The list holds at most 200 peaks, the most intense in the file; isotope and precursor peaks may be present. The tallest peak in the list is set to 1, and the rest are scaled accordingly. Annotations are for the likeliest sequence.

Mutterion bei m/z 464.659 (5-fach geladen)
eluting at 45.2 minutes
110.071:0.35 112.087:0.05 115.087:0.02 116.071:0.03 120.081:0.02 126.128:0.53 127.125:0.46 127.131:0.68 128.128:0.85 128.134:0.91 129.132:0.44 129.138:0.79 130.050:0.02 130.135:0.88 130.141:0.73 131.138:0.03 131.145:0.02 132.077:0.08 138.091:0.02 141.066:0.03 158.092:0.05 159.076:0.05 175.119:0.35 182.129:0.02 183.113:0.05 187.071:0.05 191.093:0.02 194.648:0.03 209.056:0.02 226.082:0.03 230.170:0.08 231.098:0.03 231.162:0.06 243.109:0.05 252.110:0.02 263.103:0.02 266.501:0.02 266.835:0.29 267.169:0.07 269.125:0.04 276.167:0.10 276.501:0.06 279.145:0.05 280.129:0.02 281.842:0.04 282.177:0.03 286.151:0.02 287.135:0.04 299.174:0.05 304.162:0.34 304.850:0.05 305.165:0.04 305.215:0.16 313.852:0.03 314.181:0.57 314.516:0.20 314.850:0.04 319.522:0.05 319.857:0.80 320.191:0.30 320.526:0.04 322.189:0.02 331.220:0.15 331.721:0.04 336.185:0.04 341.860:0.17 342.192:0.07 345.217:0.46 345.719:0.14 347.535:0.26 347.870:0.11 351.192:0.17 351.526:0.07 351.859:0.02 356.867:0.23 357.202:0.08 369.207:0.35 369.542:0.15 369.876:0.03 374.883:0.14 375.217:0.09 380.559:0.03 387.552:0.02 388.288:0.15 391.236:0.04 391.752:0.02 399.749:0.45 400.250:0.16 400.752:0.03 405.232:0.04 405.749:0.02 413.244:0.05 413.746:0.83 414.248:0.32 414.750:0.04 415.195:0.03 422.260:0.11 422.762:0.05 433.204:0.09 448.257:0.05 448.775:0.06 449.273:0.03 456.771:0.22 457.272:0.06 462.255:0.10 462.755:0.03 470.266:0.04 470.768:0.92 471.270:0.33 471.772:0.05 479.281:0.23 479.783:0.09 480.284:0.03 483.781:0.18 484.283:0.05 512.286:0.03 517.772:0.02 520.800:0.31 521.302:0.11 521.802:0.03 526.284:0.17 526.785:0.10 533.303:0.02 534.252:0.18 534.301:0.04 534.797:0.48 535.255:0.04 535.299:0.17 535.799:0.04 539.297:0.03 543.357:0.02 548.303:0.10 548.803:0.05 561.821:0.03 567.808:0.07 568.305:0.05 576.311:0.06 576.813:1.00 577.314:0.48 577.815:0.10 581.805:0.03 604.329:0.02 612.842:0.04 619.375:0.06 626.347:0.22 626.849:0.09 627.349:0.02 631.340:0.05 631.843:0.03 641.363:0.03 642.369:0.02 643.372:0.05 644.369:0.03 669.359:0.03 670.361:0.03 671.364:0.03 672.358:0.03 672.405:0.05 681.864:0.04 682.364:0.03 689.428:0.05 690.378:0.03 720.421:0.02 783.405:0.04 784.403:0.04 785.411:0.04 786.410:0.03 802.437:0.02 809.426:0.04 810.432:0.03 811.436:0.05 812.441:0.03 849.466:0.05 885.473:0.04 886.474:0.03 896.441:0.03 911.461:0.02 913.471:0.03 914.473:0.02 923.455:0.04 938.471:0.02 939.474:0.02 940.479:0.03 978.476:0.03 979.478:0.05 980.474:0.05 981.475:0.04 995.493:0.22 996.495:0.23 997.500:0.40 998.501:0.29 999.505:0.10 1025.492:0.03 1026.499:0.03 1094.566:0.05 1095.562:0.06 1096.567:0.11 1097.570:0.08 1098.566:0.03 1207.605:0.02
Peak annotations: 175.119 y1 +R, 304.162 y2 +E, 433.204 y3 +E, 534.252 y4 +T, 483.781 y5++ +K(+304.21), 548.303 y6++ +E, 576.813 y7++ +G, 626.347 y8++ +V, 690.378 y9++ +Q, 231.162 b1++ +(+304.21)-R, 689.428 b3 +VE, 345.217 b3++, 413.746 b4++ +H, 276.167 b4+++, 470.768 b5++ +N, 314.181 b5+++, 534.797 b6++ +Q, 356.867 b6+++, 612.842 b8++ +VG, 158.092 y1-NH3, 286.151 y2-H2O, 287.135 y2-NH3, 415.195 y3-H2O, 539.297 y6-H2O++, 567.808 y7-H2O++, 681.864 y9-NH3++, 543.357 b2-NH3, 672.405 b3-NH3, 405.232 b4-NH3++, 462.255 b5-NH3++, 526.284 b6-NH3++, 604.329 b8-NH3++, 159.076 internal GE-CO, 187.071 internal GE, 231.098 internal TE, 243.109 internal NQ, 252.110 internal HN, 619.375 internal GEK(+304.21), 720.421 internal GEK(+304.21)T, 110.071 imm. H, 112.087 imm. R-NH3, 305.215 whole tag, 126.128 tag reporter, 127.125 tag reporter, 127.131 tag reporter, 128.128 tag reporter, 128.134 tag reporter, 129.132 tag reporter, 129.138 tag reporter, 130.135 tag reporter, 130.141 tag reporter, 131.138 tag reporter, 131.145 tag reporter, 276.501 b4+++ M+1, 305.165 y2 M+1, 314.516 b5+++ M+1, 314.850 b5+++ M+2, 345.719 b3++ M+1, 357.202 b6+++ M+1, 414.248 b4++ M+1, 414.750 b4++ M+2, 462.755 b5-NH3++ M+1, 471.270 b5++ M+1, 471.772 b5++ M+2, 484.283 y5++ M+1, 526.785 b6-NH3++ M+1, 535.255 y4 M+1, 535.299 b6++ M+1, 535.799 b6++ M+2, 548.803 y6++ M+1, 568.305 y7-H2O++ M+1, 577.314 y7++ M+1, 577.815 y7++ M+2, 626.849 y8++ M+1, 627.349 y8++ M+2, 682.364 y9-NH3++ M+1
Best candidate: (+304.21)-RVEHNQVGEK(+304.21)TEER
Confidence: 99%
Theoretical neutral mass: 2318.2588 Da; Share of listed intensity explained: 63%; Species: Homo sapiens; Precursor neutral mass: 2318.259 Da

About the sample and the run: The biological source of the sample is Homo sapiens. Protease used: trypsin. Spectra were acquired by HCD fragmentation; the instrument was Orbitrap Exploris 480.